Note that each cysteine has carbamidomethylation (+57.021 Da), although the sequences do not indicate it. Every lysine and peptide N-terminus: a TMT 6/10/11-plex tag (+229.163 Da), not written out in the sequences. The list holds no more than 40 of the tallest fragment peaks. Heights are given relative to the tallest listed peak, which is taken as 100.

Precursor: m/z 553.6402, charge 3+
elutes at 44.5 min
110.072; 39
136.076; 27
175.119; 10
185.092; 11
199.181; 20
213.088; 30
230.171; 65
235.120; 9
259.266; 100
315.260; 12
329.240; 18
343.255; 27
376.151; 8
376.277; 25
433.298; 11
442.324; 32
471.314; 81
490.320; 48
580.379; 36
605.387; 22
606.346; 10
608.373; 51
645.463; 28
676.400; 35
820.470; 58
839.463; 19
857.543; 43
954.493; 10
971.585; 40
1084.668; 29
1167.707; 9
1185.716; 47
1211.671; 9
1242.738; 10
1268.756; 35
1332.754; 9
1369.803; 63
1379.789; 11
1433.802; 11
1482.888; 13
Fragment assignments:
376.28  y1+
490.32  y2+
676.40  y3+
839.46  y4+
954.49  y5+
343.26  b1+
471.31  b2+
608.37  b3+
315.26  a1+
580.38  a3+
376.15  internal-PDY
110.07  H immonium
136.08  Y immonium
230.17  whole tag
Proposed sequence: IQHPDYWNK, 99%
PTMs: only the fixed ones
Molecular formula: C72[13C]8H117N17[15N]2O19
Theoretical neutral mass: 1657.8982 Da
Precursor error: +0.3 ppm
Bonds covered: 8 of 8
Protein's organism: Bacillus subtilis
Precursor neutral mass: 1657.899 Da
Order not shown by the fragments: none

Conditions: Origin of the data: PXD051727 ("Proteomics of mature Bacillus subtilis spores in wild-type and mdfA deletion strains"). This sample is of Bacillus subtilis PY79 origin. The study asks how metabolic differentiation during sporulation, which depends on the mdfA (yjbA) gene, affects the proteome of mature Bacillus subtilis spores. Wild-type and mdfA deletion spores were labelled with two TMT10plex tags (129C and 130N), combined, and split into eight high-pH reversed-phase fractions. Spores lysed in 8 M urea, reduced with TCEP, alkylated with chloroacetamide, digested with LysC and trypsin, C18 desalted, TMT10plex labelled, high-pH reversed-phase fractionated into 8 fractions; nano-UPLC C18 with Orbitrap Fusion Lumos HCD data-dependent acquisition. Sample conditions: strain: PY79; material: mature spores; extract: high pH reversed-phase peptide fraction; fraction: 5. Protease used: trypsin.